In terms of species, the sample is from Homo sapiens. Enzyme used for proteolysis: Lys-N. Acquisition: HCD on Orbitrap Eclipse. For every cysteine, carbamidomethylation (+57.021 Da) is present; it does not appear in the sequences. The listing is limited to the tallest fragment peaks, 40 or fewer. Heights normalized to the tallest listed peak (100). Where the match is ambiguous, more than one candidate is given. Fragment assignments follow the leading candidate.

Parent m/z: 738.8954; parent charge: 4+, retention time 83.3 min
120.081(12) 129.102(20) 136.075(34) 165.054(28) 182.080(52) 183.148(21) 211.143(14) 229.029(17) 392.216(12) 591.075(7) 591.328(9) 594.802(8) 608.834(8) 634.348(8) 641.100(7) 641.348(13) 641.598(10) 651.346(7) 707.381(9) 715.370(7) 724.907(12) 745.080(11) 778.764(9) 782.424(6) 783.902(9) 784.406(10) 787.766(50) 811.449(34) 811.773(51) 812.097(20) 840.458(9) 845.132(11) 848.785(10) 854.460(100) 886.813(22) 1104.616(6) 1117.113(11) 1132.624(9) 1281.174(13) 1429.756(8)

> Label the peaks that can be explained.
- imm(Y), 136.075
- y1, 182.080
- int(PL-CO), 183.148
- int(PL), 211.143
- y3, 392.216
- b10++, 594.802
- b11++, 651.346
- b18+++, 707.381
- b12++, 715.370
- b19+++, 745.080
- b13++, 783.902
- b13++ isotope, 784.406
- b20+++, 787.766
- b21+++, 811.449
- b14++, 840.458
- b22+++, 854.460
- b23+++, 886.813
- b19++, 1117.113
- b22++, 1281.174
- b12, 1429.756

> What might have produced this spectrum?
KRSIEEACLTLQHLNRLGIQAEPLY
Confidence: secure

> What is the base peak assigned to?
The identity of the m/z 854.460 peak is b22+++: the first 22 residues (KRSIEEACLTLQHLNRLGIQAE), charge 3+.